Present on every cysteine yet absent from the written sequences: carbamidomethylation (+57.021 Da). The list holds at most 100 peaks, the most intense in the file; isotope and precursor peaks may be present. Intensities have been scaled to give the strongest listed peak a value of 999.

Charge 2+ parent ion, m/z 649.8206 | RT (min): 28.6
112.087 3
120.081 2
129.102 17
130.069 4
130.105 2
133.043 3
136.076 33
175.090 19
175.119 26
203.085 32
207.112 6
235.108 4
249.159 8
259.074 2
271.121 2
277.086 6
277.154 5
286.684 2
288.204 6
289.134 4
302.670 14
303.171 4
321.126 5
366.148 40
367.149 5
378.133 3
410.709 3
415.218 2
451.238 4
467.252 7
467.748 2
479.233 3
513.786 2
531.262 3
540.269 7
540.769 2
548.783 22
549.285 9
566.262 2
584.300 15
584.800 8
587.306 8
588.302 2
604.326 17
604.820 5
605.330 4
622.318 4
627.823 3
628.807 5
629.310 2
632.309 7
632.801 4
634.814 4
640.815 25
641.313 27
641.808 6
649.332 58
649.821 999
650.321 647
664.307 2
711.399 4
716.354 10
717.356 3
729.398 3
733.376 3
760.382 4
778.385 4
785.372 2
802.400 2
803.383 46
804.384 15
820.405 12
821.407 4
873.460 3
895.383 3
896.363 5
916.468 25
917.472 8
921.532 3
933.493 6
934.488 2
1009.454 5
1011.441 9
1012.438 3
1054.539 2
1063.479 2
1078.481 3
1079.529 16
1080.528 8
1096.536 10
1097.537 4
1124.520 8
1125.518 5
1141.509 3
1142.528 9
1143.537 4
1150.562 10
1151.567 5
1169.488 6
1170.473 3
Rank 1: MAYLSECRLR
Confidence in the match: 99%
Modifications: only the fixed ones; Formula: C54H91N17O16S2; Monoisotopic mass: 1297.6271 Da; Matched intensity: 89%; Bond coverage: 7 of 9
Interpreted peaks: y1 +R = 175.119; y2 +L = 288.204; y5 +ECR = 733.376; y6 +S = 820.405; y6++ = 410.709; y7 +L = 933.493; y7++ = 467.252; y8++ +Y = 548.783; y9++ +A = 584.300; b2 +MA = 203.085; b3 +Y = 366.148; b4 +L = 479.233; b5 +S = 566.262; b8 +ECR = 1011.441; b9 +L = 1124.520; y4-NH3 = 587.306; y5-NH3 = 716.354; y6-H2O = 802.400; y6-NH3 = 803.383; y7-NH3 = 916.468; y8-NH3 = 1079.529; y8-NH3++ = 540.269; y9-NH3 = 1150.562; a2 = 175.090; a4 = 451.238; precursor-H2O++ = 640.815; precursor-NH3++ = 641.313; precursor++ = 649.821; int. AY-CO = 207.112; int. AY = 235.108; int. YL-CO = 249.159; int. YL = 277.154; Imm-R-NH3 = 112.087; Imm-C(cam) = 133.043; Imm-Y = 136.076; b3 iso1 = 367.149; y8-NH3++ iso1 = 540.769; y8++ iso1 = 549.285; y9++ iso1 = 584.800; precursor++ iso1 = 650.321; y5-NH3 iso1 = 717.356; y6-NH3 iso1 = 804.384; y6 iso1 = 821.407; y7-NH3 iso1 = 917.472; y7 iso1 = 934.488; b8 iso1 = 1012.438; y8-NH3 iso1 = 1080.528; b9 iso1 = 1125.518; y9-NH3 iso1 = 1151.567

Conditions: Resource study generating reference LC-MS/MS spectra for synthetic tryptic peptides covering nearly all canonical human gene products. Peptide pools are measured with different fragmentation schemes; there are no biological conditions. The sample: run type: standard. Ions fragmented via HCD. No biological sample was used; the peptides were synthesised.